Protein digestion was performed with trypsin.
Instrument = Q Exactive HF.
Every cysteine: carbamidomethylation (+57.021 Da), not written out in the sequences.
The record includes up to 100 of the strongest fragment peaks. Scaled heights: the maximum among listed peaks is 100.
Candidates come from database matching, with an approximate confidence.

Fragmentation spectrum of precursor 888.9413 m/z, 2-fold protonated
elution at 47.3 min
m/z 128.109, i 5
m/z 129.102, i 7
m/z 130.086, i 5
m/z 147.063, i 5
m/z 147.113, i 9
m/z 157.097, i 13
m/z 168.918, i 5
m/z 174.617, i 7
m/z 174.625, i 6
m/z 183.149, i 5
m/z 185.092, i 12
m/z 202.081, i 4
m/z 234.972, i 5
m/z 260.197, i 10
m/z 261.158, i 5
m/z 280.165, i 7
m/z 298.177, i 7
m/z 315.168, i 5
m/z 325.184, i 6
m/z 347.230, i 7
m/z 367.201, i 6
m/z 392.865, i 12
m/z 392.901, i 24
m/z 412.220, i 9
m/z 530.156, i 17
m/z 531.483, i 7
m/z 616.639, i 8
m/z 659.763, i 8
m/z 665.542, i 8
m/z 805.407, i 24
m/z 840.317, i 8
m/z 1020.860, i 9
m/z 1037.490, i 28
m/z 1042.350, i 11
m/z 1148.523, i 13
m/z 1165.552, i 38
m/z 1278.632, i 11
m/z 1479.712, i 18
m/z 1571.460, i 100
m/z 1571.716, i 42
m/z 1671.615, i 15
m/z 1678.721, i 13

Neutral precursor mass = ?
The value is 1775.868 Da, the product of (m/z − 1.00728) and 2.

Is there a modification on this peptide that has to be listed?
Negative.

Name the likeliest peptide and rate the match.
SPLNSIQTMNTNESIK
Certainty: 99%
Runners-up: none found

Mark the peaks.
1165.55 → y10
1037.49 → y9
805.41 → y7
1479.71 → y13
1148.52 → y10-NH3
157.10 → a2
185.09 → b2
1278.63 → y11
260.20 → y2
147.11 → y1
412.22 → b4
347.23 → y3
280.17 → b3-H2O
298.18 → b3
129.10 → y1-H2O
315.17 → internal LNS
130.09 → y1-NH3

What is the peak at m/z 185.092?
The peak at m/z 185.092 is b2: the first 2 residues (SP), charge 1+.